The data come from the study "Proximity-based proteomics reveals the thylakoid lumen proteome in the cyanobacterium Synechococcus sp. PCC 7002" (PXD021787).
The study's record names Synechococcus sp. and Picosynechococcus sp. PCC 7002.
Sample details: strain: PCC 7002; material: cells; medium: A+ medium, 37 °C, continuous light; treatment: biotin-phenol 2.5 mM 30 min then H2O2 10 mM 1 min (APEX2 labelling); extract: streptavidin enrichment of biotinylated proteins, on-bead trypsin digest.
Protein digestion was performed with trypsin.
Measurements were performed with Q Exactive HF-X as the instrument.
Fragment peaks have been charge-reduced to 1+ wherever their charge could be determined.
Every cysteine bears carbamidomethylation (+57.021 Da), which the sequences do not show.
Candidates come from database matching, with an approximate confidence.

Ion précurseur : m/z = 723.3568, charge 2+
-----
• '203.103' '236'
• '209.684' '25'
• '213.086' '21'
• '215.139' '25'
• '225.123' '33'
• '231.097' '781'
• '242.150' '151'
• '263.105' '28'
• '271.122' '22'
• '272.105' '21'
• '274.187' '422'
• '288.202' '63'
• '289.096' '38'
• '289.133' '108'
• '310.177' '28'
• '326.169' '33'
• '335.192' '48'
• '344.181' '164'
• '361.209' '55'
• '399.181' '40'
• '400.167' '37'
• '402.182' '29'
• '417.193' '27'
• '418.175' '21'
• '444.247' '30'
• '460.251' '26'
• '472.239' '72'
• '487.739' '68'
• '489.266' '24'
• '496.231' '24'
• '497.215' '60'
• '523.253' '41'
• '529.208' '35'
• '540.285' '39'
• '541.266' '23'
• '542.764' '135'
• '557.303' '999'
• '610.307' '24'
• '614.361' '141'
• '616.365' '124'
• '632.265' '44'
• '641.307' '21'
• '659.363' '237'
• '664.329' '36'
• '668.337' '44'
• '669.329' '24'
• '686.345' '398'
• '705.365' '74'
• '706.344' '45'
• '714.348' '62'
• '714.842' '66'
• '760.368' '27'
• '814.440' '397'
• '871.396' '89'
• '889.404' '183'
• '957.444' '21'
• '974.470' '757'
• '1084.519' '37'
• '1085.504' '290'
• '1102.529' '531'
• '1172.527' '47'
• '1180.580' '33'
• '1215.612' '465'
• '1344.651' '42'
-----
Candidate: TEIQCKEPGEVR
Certainty: 99%
Modified residues: only the fixed ones | Formula: C59H100N18O22S | Calculated mass: 1444.6980 Da | Bonds covered: 9 of 11 | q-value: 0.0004 | Precursor neutral mass: 1444.699 Da | Stretches of unproven order: G9-E10, V11-R12
Ions assigned:
-----
• '203.103' '236' <a2>
• '209.684' '25' <unknown>
• '213.086' '21' <b2-H2O>
• '215.139' '25' <unknown>
• '225.123' '33' <unknown>
• '231.097' '781' <b2>
• '242.150' '151' <int. IQ>
• '263.105' '28' <unknown>
• '271.122' '22' <unknown>
• '272.105' '21' <unknown>
• '274.187' '422' <y2>
• '288.202' '63' <unknown>
• '289.096' '38' <int. QC>
• '289.133' '108' <int. CK>
• '310.177' '28' <unknown>
• '326.169' '33' <b3-H2O>
• '335.192' '48' <unknown>
• '344.181' '164' <b3>
• '361.209' '55' <unknown>
• '399.181' '40' <unknown>
• '400.167' '37' <int. CKE-H2O>
• '402.182' '29' <int. IQC>
• '417.193' '27' <int. QCK>
• '418.175' '21' <int. CKE>
• '444.247' '30' <a4>
• '460.251' '26' <y4>
• '472.239' '72' <b4>
• '487.739' '68' <y8^2+>
• '489.266' '24' <unknown>
• '496.231' '24' <unknown>
• '497.215' '60' <unknown>
• '523.253' '41' <unknown>
• '529.208' '35' <unknown>
• '540.285' '39' <unknown>
• '541.266' '23' <unknown>
• '542.764' '135' <y9-H2O^2+>
• '557.303' '999' <y5>
• '610.307' '24' <unknown>
• '614.361' '141' <unknown>
• '616.365' '124' <unknown>
• '632.265' '44' <b5>
• '641.307' '21' <unknown>
• '659.363' '237' <unknown>
• '664.329' '36' <unknown>
• '668.337' '44' <y6-H2O>
• '669.329' '24' <unknown>
• '686.345' '398' <y6>
• '705.365' '74' <unknown>
• '706.344' '45' <unknown>
• '714.348' '62' <prec-H2O^2+>
• '714.842' '66' <prec-NH3^2+>
• '760.368' '27' <b6>
• '814.440' '397' <y7>
• '871.396' '89' <b7-H2O>
• '889.404' '183' <b7>
• '957.444' '21' <y8-NH3>
• '974.470' '757' <y8>
• '1084.519' '37' <y9-H2O>
• '1085.504' '290' <y9-NH3>
• '1102.529' '531' <y9>
• '1172.527' '47' <b10>
• '1180.580' '33' <unknown>
• '1215.612' '465' <y10>
• '1344.651' '42' <y11>
-----